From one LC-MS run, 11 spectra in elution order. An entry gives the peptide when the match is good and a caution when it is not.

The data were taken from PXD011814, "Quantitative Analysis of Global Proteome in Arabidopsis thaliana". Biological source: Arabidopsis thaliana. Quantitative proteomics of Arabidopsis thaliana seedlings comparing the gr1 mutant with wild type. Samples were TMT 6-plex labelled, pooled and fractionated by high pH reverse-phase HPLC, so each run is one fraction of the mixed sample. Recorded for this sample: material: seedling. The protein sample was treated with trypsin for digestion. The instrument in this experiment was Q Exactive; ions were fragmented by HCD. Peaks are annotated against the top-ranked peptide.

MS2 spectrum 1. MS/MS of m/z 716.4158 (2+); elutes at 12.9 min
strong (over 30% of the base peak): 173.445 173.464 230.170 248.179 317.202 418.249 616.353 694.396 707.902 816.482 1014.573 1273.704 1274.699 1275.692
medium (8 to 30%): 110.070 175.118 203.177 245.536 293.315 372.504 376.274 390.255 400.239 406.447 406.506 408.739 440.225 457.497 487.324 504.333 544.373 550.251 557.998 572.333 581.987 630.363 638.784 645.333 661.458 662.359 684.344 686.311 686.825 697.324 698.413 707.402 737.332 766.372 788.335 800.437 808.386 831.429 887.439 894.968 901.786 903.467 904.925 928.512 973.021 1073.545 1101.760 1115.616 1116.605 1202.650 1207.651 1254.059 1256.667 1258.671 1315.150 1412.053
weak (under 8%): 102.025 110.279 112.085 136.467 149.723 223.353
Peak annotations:
mz,ion
230.170,intact tag
317.202,b1
376.274,y1
390.255,a2
400.239,b2-H2O
408.739,y5++
418.249,b2
504.333,y2
616.353,b4
707.402,precursor-H2O++
707.902,precursor-NH3++
800.437,b6
816.482,y5
1014.573,y7
1115.616,y8
Matches:
1. [TMT6plex]-STPTPSQQK[TMT6plex] - 0.70
2. anything else - 0.30

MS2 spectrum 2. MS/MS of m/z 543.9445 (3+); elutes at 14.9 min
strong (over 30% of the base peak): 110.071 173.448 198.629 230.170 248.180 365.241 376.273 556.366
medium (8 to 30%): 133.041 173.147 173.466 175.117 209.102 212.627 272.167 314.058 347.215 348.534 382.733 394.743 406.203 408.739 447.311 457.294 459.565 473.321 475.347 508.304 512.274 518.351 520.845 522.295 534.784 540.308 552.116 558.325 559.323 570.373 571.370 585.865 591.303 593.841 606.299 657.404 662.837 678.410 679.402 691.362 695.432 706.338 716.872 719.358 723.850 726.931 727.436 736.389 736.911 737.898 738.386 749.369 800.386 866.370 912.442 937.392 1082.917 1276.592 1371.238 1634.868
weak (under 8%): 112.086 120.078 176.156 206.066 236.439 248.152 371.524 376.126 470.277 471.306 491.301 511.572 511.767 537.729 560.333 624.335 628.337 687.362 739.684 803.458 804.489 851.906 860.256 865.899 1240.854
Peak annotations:
mz,ion
110.071,Imm-H
112.086,Imm-R-NH3
133.041,Imm-C(cam)
175.117,y1
230.170,intact tag
347.215,b4++
382.733,b5++
457.294,b2
537.729,y9++
556.366,b3
591.303,y5
706.338,y6
719.358,b11-H2O++
866.370,y7
937.392,y8
Matches:
1. [TMT6plex]-NLVHAC[Carbamidomethyl]DTEVSR - 0.90

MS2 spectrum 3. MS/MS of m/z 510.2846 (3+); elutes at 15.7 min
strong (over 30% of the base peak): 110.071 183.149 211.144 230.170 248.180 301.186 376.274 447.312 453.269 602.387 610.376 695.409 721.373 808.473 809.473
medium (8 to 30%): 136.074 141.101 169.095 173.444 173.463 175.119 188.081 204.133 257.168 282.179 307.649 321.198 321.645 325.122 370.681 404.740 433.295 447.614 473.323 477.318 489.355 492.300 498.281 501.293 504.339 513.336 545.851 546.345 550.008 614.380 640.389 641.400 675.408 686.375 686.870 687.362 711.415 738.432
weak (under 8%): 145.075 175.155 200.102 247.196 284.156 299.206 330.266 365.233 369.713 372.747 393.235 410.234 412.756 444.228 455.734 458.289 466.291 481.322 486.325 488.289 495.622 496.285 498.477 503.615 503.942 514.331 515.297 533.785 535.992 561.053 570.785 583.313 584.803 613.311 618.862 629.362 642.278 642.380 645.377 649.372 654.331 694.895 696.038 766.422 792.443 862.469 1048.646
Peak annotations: -
Matches: unknown

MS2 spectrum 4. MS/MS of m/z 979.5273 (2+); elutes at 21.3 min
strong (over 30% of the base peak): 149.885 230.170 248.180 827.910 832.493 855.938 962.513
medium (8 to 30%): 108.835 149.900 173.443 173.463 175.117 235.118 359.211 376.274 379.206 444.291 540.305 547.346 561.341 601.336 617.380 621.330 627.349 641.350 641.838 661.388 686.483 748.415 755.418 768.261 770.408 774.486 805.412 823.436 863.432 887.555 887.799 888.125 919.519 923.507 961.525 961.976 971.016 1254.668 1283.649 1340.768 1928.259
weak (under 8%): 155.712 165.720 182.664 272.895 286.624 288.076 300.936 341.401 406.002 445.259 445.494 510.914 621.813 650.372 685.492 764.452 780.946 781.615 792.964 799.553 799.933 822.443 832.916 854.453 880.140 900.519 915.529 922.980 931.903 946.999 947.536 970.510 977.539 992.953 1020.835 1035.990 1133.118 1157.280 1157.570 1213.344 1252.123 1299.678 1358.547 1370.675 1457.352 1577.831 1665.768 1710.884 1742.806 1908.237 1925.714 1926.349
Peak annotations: -
Matches: not identified

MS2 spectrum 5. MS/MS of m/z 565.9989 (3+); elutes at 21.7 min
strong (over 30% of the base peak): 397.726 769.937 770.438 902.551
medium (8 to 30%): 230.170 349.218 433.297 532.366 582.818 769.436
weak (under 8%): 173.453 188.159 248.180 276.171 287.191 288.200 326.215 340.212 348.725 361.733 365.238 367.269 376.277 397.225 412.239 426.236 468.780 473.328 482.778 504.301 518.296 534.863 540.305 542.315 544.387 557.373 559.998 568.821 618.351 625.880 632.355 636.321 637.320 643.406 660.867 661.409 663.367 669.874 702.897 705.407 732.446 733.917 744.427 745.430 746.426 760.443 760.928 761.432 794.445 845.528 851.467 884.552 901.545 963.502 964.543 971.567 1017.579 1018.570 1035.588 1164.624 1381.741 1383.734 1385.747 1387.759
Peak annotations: -
Matches: no reliable match

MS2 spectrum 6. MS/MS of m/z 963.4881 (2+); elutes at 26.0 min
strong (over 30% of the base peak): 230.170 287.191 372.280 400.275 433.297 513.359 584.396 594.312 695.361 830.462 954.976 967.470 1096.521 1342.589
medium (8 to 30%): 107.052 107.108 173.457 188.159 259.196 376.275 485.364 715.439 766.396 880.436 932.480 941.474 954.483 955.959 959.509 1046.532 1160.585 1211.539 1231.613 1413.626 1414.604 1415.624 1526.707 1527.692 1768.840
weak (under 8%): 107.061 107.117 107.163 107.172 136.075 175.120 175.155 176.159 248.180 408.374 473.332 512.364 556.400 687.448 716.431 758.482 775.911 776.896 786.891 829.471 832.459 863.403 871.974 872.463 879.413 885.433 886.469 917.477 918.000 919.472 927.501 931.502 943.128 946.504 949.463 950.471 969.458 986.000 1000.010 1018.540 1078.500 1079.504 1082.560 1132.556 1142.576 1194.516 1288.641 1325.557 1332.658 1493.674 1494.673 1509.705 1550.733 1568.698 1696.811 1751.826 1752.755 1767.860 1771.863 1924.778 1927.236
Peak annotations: -
Matches: unassigned

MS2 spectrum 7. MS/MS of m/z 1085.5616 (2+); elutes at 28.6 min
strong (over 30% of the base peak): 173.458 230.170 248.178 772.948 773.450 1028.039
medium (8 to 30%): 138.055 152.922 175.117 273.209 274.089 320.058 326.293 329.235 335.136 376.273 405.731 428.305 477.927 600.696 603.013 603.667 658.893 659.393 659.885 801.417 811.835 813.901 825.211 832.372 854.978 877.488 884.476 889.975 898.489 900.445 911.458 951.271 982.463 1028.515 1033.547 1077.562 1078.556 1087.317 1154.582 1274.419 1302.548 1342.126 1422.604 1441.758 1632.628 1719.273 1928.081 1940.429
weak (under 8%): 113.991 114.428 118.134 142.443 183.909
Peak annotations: -
Matches: unassigned

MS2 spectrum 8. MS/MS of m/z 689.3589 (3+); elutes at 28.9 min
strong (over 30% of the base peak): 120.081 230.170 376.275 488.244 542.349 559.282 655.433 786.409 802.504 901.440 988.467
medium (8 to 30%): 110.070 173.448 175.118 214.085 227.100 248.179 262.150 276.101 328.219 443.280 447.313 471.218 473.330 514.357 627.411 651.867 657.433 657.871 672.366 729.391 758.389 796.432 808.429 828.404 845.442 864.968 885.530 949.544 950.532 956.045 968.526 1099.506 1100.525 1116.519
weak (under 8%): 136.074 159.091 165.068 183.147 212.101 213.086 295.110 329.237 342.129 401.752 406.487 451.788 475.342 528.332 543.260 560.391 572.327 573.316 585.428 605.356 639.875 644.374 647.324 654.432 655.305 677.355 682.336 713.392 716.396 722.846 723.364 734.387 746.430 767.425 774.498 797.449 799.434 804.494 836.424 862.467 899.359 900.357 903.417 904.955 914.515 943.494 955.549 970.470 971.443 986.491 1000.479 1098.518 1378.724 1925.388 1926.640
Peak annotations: -
Matches: no confident match

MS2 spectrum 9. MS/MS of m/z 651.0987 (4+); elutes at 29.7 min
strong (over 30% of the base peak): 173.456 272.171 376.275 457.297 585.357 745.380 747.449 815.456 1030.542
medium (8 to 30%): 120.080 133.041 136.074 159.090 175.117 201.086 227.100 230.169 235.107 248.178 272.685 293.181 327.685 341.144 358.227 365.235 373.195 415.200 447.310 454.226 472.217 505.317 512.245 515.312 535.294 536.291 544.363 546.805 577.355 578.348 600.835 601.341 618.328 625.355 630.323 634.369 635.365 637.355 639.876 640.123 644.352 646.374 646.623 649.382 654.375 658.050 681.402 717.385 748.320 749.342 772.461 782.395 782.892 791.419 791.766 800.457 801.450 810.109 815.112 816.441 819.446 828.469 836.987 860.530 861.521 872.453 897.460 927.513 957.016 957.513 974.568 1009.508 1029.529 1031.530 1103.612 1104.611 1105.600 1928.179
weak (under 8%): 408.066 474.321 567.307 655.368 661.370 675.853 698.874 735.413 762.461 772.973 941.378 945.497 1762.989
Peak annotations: -
Matches: no reliable match

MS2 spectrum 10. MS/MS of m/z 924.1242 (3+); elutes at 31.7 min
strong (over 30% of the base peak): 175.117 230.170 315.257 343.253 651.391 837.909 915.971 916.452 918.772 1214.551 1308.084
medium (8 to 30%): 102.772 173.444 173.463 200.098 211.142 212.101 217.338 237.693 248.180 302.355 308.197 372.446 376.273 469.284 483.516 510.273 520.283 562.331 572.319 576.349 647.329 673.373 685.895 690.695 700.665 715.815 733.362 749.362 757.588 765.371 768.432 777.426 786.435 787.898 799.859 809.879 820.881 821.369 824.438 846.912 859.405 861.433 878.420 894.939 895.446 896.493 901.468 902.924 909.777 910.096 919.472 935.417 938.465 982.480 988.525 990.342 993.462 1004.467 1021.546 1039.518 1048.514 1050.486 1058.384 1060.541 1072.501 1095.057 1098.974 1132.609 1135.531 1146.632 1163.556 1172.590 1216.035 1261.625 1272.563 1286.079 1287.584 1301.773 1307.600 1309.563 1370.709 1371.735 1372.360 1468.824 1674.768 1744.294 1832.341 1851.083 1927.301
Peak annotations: -
Matches: no peptide assigned

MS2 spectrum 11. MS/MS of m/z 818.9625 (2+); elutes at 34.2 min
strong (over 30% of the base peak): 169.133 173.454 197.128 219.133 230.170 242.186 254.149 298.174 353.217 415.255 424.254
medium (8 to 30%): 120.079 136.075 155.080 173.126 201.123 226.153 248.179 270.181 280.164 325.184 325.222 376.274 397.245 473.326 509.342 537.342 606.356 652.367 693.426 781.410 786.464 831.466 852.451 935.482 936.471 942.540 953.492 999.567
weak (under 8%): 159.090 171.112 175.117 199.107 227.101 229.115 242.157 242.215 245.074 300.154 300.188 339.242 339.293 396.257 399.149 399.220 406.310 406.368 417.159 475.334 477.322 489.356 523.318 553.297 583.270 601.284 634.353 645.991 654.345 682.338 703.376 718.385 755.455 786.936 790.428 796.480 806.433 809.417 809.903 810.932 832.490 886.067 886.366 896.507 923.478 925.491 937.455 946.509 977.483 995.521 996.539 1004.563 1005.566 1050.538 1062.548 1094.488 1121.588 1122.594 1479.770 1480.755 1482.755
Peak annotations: -
Matches: unidentified